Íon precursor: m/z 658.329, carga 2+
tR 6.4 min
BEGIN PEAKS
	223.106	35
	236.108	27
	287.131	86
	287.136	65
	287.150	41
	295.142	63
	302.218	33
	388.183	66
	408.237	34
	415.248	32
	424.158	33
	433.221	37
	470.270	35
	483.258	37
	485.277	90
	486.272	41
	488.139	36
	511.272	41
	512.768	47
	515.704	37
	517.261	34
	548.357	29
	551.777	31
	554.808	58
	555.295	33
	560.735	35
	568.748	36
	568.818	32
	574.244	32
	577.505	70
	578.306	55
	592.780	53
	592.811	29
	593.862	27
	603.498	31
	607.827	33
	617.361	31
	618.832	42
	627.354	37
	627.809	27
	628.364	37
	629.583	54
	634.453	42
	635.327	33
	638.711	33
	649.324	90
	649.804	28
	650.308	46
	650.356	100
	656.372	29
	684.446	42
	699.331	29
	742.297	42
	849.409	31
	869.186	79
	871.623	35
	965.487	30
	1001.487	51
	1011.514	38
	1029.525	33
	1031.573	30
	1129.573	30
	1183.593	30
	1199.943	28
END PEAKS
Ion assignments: y3+ (287.136), y4+ (388.183), y6+ (574.244), y10+ (1001.487), y11+ (1129.573), b5+ (485.277), b10+ (1029.525), b12+ (1183.593), b10-H2O+ (1011.514), prec-H2O++ (649.324), prec-NH3++ (649.804)
ID: DAKGLKEGETPGN [0.99]
Mods: none
Elemental formula: C54H90N16O22
Calculated mass: 1314.6416 Da
Bonds covered: 7 of 12
Source protein: Testican-2 (Spock2, Q9ER58)
Location: 25-37
Observed mass: 1314.643 Da

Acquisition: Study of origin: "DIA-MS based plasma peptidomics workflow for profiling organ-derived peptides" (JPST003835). Organism(s): Mus musculus. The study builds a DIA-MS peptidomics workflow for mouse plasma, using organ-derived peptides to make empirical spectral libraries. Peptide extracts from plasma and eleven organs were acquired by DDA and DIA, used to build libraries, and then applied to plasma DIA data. The sample: material: cerebellum; extract: endogenous peptide extract. The peptides were not produced by a protease digestion step. Instrument for these spectra: timsTOF HT.